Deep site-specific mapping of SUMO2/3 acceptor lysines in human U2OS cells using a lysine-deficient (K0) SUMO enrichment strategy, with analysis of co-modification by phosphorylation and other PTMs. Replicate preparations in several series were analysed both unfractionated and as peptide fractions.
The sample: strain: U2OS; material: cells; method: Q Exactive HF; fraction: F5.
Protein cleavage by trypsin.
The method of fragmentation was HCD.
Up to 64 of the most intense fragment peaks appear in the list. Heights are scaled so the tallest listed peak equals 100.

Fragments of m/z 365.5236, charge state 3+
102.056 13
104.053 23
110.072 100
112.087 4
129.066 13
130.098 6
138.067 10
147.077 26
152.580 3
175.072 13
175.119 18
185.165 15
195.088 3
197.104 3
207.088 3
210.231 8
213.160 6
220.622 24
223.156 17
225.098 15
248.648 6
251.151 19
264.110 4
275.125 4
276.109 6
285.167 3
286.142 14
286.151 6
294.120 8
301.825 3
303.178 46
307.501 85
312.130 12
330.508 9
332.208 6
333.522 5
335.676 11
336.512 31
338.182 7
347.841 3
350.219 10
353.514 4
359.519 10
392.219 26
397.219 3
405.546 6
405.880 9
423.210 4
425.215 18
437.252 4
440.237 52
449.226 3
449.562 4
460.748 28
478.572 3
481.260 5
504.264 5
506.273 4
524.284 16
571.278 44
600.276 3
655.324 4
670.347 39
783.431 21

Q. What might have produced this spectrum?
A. SSHLVMHQR (confidence 99%)

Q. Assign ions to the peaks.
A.
| m/z | ion |
|---|---|
| 110.072 | Imm-H |
| 307.501 | y7^3+ |
| 440.237 | y3 |
| 303.178 | y2 |
| 571.278 | y4 |
| 670.347 | y5 |
| 336.512 | y8^3+ |
| 460.748 | y7^2+ |
| 147.077 | a2 |
| 392.219 | y6^2+ |
| 220.622 | y3^2+ |
| 104.053 | Imm-M |
| 783.431 | y6 |
| 251.151 | HL internal |
| 425.215 | b4 |
| 175.119 | y1 |
| 223.156 | HL-CO internal |
| 524.284 | b5 |
| 225.098 | SH internal |
| 185.165 | LV-CO internal |
| 286.142 | y4^2+ |
| 175.072 | b2 |
| 312.130 | b3 |
| 335.676 | y5^2+ |
| 359.519 | prec-H2O^3+ |
| 350.219 | HLV internal |
| 294.120 | b3-H2O |
| 338.182 | SHL internal |
| 286.151 | y2-NH3 |
| 213.160 | LV internal |
| 481.260 | HLVM internal |
| 504.264 | y8^2+ |
| 423.210 | y3-NH3 |
| 112.087 | Imm-R-NH3 |
| 506.273 | b5-H2O |
| 655.324 | b6 |
| 437.252 | SHLV internal |
| 397.219 | a4 |
| 207.088 | SH-H2O internal |
| 285.167 | y2-H2O |
| 197.104 | SH-CO internal |